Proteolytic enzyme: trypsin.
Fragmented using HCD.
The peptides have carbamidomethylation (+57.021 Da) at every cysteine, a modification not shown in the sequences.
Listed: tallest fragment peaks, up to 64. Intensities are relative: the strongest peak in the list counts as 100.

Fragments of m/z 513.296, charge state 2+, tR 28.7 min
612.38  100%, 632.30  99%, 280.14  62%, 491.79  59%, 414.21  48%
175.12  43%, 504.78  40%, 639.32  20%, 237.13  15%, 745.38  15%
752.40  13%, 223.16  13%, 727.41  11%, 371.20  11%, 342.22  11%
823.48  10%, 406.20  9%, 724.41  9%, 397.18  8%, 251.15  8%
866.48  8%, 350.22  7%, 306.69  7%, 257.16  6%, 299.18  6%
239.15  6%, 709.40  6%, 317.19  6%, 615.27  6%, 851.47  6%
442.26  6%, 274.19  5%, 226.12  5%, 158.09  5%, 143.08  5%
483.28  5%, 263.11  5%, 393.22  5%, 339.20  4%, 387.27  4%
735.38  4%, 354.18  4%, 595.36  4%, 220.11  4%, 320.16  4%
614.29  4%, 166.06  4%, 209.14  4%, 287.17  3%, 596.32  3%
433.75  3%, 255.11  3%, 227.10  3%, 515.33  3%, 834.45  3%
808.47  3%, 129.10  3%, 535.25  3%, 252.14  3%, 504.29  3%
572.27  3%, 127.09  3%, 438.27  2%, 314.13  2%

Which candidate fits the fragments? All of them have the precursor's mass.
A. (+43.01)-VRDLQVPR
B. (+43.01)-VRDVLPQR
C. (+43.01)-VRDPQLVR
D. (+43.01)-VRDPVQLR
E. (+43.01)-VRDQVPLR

C fits best.

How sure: near certain
Peaks accounted for:
- y1 +R, 175.12
- y2 +V, 274.19
- y3 +L, 387.27
- y4 +Q, 515.33
- y5 +P, 612.38
- y5^2+, 306.69
- y6 +D, 727.41
- y7^2+ +R, 442.26
- b1 +(+43.01)-V, 143.08
- b2 +R, 299.18
- b3 +D, 414.21
- b5 +PQ, 639.32
- b5^2+, 320.16
- b6 +L, 752.40
- b7 +V, 851.47
- y1-NH3, 158.09
- y2-NH3, 257.16
- y5-NH3, 595.36
- y6-H2O, 709.40
- y7-NH3, 866.48
- y7-NH3^2+, 433.75
- b3-NH3, 397.18
- b6-NH3, 735.38
- b7-NH3, 834.45
- a6, 724.41
- a7, 823.48
- precursor-H2O^2+, 504.29
- precursor-NH3^2+, 504.78
- internal-PQ, 226.12
- internal-PQL, 339.20
- internal-PQLV, 438.27